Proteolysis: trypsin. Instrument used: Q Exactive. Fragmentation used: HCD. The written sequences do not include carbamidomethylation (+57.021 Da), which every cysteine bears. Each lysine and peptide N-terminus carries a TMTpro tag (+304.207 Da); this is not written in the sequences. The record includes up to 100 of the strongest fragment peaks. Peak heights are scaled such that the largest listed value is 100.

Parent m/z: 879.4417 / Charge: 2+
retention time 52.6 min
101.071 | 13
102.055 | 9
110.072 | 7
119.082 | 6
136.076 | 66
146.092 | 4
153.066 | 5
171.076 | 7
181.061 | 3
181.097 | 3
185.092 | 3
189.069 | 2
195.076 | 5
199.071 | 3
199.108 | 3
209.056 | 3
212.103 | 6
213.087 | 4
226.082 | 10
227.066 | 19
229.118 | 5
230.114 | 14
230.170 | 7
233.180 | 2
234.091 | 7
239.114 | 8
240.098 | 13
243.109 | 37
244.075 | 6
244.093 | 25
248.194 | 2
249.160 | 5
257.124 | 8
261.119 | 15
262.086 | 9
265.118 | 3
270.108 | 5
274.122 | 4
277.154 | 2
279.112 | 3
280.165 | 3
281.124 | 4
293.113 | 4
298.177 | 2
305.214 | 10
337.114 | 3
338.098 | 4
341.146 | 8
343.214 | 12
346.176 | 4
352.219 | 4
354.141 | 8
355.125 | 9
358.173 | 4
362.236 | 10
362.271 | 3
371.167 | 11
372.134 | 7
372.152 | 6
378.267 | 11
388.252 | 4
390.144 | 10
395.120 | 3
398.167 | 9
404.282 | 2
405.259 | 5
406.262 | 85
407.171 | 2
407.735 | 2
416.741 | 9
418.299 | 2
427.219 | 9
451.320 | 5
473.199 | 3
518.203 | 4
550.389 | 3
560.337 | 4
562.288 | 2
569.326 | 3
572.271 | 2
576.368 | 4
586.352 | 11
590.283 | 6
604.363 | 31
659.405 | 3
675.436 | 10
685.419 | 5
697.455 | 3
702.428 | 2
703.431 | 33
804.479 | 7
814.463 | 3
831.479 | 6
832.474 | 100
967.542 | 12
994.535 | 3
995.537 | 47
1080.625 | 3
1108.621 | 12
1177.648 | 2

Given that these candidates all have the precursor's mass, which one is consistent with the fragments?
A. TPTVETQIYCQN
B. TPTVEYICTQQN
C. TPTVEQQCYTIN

The peptide is TPTVEYICTQQN (B).

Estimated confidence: almost certain, 99%
Ion assignments:
mz,ion
101.071,imm. Q
102.055,imm. E
136.076,imm. Y
181.097,internal PT-18
199.108,internal PT
212.103,internal TQ-18
229.118,internal VE
230.114,internal TQ
234.091,internal CT-28
243.109,y2-18
244.075,internal CT-18
244.093,y2-17
249.160,internal YI-28
257.124,internal QQ
261.119,y2
262.086,internal CT
265.118,internal EY-28
274.122,internal IC
277.154,internal YI
280.165,internal PTV-18
293.113,internal EY
298.177,internal PTV
305.214,cleaved tag
358.173,internal TQQ
371.167,y3-18
372.134,internal CTQ-18
372.152,y3-17
378.267,a1
390.144,internal CTQ
406.262,b1
427.219,internal PTVE
473.199,y4-17
518.203,internal CTQQ
576.368,a3
586.352,b3-18
590.283,internal PTVEY
604.363,b3
675.436,a4
685.419,b4-18
703.431,b4
804.479,a5
814.463,b5-18
832.474,b5
967.542,a6
995.537,b6
1080.625,a7
1108.621,b7